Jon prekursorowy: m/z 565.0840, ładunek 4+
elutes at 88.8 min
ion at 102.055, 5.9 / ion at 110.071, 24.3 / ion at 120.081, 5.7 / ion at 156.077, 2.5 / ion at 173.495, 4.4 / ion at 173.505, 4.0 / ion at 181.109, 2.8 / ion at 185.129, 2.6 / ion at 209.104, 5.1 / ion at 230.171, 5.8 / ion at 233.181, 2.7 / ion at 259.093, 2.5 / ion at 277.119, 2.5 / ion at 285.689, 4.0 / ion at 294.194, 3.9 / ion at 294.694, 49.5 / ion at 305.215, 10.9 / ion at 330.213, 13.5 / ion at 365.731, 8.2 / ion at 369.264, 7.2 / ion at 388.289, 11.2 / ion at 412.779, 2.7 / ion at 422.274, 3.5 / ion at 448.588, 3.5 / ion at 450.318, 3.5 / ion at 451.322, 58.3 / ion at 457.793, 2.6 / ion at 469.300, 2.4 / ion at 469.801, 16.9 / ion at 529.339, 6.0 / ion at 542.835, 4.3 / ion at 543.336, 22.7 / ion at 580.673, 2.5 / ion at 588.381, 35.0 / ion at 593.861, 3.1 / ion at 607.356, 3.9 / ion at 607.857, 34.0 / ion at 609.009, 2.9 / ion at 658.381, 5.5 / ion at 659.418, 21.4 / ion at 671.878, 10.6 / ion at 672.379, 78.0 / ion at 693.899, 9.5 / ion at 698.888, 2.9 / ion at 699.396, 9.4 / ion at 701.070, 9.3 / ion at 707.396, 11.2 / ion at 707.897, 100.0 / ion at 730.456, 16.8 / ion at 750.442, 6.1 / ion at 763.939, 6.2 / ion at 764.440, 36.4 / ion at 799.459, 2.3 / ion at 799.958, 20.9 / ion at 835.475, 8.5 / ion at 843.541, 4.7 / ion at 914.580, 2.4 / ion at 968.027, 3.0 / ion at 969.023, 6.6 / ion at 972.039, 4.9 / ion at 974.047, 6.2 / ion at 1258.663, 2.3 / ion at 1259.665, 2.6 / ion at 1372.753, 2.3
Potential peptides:
1) (+304.21)-K(+304.21)SNFEEALAAHK(+304.21) | 0.99
Mods: a TMTpro tag on the N-terminus, a TMTpro tag on K1 and a TMTpro tag on K12
Chemical formula: C83[13C]21H168N20[15N]6O28
Monoisotopic mass: 2256.3048 Da
Backbone bonds with an ion: 11 of 11
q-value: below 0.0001
Protein: Protein disulfide-isomerase (P4hb, P09103)
Protein positions: 33-44
Taxon: Mus musculus
Peak identities: immonium E = 102.055; immonium H = 110.071; immonium F = 120.081; internal AH-28 = 181.109; internal AL = 185.129; internal AH = 209.104; internal EE = 259.093; internal FE = 277.119; y2(2+) = 294.694; whole tag = 305.215; y3(2+) = 330.213; y4(2+) = 365.731; b1(2+) = 369.264; b2(2+) = 412.779; y5(2+) = 422.274; y1 = 451.322; y6(2+) = 457.793; b3(2+) = 469.801; b4(2+) = 543.336; y2 = 588.381; b5(2+) = 607.857; y3 = 659.418; b6(2+) = 672.379; b7-18(2+) = 698.888; b7(2+) = 707.897; y4 = 730.456; b8(2+) = 764.440; b9(2+) = 799.958; b10(2+) = 835.475; y5 = 843.541; y6 = 914.580

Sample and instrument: The sample was obtained from Mus musculus. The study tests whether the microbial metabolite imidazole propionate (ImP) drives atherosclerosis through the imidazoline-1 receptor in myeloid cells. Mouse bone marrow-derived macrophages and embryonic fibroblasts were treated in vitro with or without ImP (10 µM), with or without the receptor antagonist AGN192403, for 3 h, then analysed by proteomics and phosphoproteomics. Protein cleavage by trypsin. The spectra come from Orbitrap Fusion, and fragmentation was by HCD.